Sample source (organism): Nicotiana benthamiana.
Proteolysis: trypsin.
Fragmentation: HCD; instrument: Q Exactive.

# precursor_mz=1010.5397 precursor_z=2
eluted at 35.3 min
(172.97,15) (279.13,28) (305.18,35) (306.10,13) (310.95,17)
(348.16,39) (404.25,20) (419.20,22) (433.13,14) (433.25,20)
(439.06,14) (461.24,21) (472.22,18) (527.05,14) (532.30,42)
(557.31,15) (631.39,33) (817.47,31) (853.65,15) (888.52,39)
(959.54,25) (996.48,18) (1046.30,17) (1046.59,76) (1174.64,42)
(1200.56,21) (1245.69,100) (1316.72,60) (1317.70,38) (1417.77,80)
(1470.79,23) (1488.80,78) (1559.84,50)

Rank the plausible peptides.
LSMIATSAAQSAASVVQVGTK, very strong, 99%

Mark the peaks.
m/z 305.18: y3
m/z 404.25: y4
m/z 532.30: y5
m/z 631.39: y6
m/z 817.47: y8
m/z 888.52: y9
m/z 959.54: y10
m/z 1046.59: y11
m/z 1174.64: y12
m/z 1245.69: y13
m/z 1316.72: y14

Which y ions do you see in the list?
y3, y4, y5, y6, y8, y9, y10, y11, y12, y13 and y14.